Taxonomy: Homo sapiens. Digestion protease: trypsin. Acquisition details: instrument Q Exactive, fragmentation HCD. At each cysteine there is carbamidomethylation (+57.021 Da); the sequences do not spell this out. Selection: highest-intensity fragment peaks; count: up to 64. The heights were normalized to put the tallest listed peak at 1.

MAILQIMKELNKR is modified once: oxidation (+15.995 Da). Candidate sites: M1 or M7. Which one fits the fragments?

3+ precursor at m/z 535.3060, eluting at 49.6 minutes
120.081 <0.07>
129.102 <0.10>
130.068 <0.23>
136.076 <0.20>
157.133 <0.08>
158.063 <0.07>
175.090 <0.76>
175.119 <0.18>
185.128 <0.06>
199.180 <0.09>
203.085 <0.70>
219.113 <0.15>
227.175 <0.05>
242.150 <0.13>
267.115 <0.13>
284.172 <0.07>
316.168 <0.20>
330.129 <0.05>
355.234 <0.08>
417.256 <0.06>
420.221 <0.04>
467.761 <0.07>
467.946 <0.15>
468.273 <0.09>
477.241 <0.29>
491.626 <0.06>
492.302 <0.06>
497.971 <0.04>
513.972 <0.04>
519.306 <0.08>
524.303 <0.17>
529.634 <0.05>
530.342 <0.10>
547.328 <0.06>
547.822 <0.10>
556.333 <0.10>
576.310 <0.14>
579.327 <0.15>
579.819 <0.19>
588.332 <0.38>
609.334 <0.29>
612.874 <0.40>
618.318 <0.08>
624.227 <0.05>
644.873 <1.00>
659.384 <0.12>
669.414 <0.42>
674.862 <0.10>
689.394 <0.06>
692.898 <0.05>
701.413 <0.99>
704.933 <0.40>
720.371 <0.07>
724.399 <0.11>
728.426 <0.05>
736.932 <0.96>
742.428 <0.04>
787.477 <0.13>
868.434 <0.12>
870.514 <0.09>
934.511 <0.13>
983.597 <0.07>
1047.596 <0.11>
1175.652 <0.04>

Fits M7, not M1: y10++ at 644.873, y11++ at 701.413 and y12++ at 736.932. The modification lies on M7, hence MAILQIM(+15.99)KELNKR.

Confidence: almost certain, 99%
Labelled peaks:
157.133  int. AI-CO
175.090  a2+
175.119  y1+
185.128  int. AI
199.180  int. IL-CO
203.085  b2+
227.175  int. IL
242.150  int. LQ
316.168  b3+
355.234  int. ILQ
417.256  y3+
467.761  y7++
467.946  y11+++
491.626  y12+++
492.302  y8-CH4SO++
513.972  p-CH4SO+++
524.303  y8++
529.634  p-NH3+++
530.342  y4+
556.333  y9-CH4SO++
579.327  y9-H2O++
579.819  y9-NH3++
588.332  y9++
612.874  y10-CH4SO++
644.873  y10++
659.384  y5+
669.414  y11-CH4SO++
692.898  y11-NH3++
701.413  y11++
704.933  y12-CH4SO++
728.426  y12-NH3++
736.932  y12++
787.477  y6+
870.514  y7-CH4SO+
934.511  y7+
983.597  y8-CH4SO+
1047.596  y8+
1175.652  y9+
Further peaks fit a co-eluting peptide: DAKLDKAQIHDLVLVGGSTR (4+, m/z 534.80): y4+ 420.221, y5+ 477.241, y6+ 576.310, y7+ 689.394